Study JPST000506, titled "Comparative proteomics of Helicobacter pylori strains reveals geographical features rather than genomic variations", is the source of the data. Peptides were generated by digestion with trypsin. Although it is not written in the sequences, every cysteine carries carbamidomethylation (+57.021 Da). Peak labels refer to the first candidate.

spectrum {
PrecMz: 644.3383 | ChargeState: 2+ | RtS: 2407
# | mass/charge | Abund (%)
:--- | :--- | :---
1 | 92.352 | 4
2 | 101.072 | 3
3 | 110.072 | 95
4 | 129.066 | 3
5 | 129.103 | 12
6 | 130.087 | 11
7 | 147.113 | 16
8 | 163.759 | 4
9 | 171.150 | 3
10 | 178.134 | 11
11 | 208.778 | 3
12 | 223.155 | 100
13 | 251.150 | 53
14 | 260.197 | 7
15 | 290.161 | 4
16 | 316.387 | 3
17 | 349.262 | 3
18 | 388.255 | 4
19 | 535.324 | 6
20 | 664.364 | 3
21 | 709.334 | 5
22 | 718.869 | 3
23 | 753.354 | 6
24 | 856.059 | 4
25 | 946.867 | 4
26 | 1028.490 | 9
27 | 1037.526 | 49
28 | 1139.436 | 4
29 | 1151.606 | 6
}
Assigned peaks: 101.072 = internal GA-CO; 110.072 = immonium H; 129.066 = internal GA; 129.103 = y1-H2O; 130.087 = y1-NH3; 147.113 = y1; 223.155 = a2; 251.150 = b2; 260.197 = y2; 388.255 = y4; 535.324 = y5; 664.364 = y6; 753.354 = b7; 1028.490 = b10; 1037.526 = y10
Shortlist:
1. HISNTAEFGAIK, very high
Chemical formula: C57H90N16O18
Matched intensity: 86%
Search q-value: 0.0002
Measured neutral mass: 1286.662 Da
Order not fixed by the main ion series: H1-I2, S3-A6, G9-A10